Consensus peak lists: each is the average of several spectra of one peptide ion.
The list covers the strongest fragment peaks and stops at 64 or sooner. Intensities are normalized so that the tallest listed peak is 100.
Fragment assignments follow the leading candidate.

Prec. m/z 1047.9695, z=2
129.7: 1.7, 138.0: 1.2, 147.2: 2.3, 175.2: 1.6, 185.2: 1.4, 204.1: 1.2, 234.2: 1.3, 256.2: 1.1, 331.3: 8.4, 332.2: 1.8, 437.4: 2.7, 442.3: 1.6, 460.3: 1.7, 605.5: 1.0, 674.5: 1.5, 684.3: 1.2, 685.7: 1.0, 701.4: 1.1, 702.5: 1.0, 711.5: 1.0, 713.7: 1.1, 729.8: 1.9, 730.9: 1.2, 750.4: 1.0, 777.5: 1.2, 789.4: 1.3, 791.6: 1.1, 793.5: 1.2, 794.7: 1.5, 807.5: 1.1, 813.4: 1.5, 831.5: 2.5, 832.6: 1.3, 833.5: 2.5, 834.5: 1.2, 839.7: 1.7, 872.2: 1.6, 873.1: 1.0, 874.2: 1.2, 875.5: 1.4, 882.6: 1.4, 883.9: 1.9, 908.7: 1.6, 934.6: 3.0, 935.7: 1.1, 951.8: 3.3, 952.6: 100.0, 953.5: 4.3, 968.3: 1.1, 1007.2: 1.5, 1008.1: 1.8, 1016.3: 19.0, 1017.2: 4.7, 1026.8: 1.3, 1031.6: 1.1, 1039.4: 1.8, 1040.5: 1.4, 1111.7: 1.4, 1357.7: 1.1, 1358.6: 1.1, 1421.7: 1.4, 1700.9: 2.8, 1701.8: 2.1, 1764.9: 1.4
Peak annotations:
- y1, 147.2
- y3, 331.3
Rank 1: RMENLGEEEAM(ox)DLTEPSK
Probability correct: 90%
Not ruled out: none found
Elemental formula: C84H139N23O35S2; Theoretical neutral mass: 2093.9245 Da; Explained intensity: 5%; Backbone bonds with an ion: 2 of 17; Stretches of unproven order: R1-E15, P16-S17

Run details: Taxonomy: Zea mays. Fragmentation mode: HCD. Fragments were measured at unit resolution, so match them within 0.5 m/z.